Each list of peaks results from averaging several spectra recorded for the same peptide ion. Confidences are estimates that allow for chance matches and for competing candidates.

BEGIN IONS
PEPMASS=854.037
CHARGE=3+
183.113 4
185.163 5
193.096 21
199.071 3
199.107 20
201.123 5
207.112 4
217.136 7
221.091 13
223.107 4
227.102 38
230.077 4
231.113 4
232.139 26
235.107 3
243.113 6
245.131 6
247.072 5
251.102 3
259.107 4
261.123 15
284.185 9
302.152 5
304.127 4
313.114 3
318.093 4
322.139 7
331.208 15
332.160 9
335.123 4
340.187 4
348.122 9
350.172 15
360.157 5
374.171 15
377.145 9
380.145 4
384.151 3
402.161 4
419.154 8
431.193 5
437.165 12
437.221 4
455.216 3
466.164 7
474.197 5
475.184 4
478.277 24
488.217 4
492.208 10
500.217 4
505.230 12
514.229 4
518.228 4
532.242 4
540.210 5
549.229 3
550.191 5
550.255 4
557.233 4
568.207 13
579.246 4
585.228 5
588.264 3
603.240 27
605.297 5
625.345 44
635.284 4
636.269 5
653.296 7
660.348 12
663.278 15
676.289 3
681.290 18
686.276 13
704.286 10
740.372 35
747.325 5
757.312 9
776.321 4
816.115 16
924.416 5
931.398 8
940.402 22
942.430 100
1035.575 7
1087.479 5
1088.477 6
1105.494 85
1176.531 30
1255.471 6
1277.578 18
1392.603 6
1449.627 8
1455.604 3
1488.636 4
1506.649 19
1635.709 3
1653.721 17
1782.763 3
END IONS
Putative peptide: GYTDMLPEFGGDTAYSDDFFVGR
Assignment confidence: near certain, 99%
PTMs: none; Formula: C115H158N26O39S; Theoretical neutral mass: 2559.0900 Da; Matched intensity: 74%; Cleavages seen: 19 of 22; Taxon: Escherichia coli
Fragment annotation:
a2 193.10
internal PE-CO 199.11
internal AY-CO 207.11
internal ML-CO 217.14
b2 221.09
internal YS-CO 223.11
internal PE 227.10
internal GGD 230.08
y2 232.14
internal AY 235.11
internal ML 245.13
internal DM 247.07
internal YS 251.10
b3-H2O 304.13
internal SDD 318.09
b3 322.14
y3 331.21
internal LPE 340.19
internal TDM 348.12
internal DML 360.16
internal PEF 374.17
internal FGGD 377.15
internal YTD 380.15
b4-H2O 419.15
internal PEFG 431.19
b4 437.17
y4 478.28
internal PEFGG 488.22
a5 540.21
b5-H2O 550.19
b5 568.21
internal PEFGGD 603.24
y5 625.35
a6 653.30
b6-H2O 663.28
b6 681.29
y6 740.37
y8-H2O 924.42
y17-H2O(2+) 931.40
y17(2+) 940.40
y8 942.43
y9-H2O 1087.48
y9-H2O+i 1088.48
y9 1105.49
y10 1176.53
y11 1277.58
y12 1392.60
y13 1449.63
b14 1455.60
y14-H2O 1488.64
y14 1506.65
y15-H2O 1635.71
y15 1653.72
y16 1782.76

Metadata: The specimen is from Escherichia coli. Fragment ions were generated by HCD.